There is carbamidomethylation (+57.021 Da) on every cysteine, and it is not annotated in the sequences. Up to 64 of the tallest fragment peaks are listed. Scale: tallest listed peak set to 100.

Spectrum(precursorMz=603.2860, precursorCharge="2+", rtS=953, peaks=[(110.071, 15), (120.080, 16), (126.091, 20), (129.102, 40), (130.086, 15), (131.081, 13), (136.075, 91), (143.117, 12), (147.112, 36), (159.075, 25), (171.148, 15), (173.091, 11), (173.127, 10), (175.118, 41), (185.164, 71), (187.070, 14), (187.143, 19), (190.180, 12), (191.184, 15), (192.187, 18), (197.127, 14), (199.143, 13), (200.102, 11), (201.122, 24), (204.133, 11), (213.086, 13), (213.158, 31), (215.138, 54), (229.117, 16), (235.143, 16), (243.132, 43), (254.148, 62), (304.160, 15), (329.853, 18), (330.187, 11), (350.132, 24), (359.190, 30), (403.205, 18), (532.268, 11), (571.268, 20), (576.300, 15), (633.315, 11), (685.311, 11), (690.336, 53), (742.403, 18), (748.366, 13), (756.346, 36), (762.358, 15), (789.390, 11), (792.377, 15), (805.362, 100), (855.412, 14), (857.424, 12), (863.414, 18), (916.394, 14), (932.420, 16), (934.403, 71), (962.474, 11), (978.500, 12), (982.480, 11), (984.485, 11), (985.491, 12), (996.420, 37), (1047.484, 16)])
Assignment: GTLEDGTEVER
Certainty: confident
PTMs: none; Calculated mass: 1204.5572 Da; Share of listed intensity explained: 28%; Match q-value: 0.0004; Order not fixed by the main ion series: G1-T2, E8-V9
Peak assignments: a2 = 131.08; b2 = 159.08; y1 = 175.12; b3-H2O = 254.15; y2 = 304.16; y4 = 532.27; y5 = 633.32; y6 = 690.34; y7 = 805.36; y8-H2O = 916.39; y8 = 934.40; y9 = 1047.48

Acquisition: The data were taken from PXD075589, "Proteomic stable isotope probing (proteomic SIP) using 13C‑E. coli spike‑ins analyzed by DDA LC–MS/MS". Sample conditions: organism: mouse gut microbiome with Escherichia coli spike-in; material: feces peptides spiked with E. coli peptides; treatment: 13C-labeled E. coli peptide spike-in; dose: 50 atom% 13C. Proteins were cut into peptides with trypsin. The mass spectrometer used was Orbitrap Fusion, with HCD as the fragmentation method.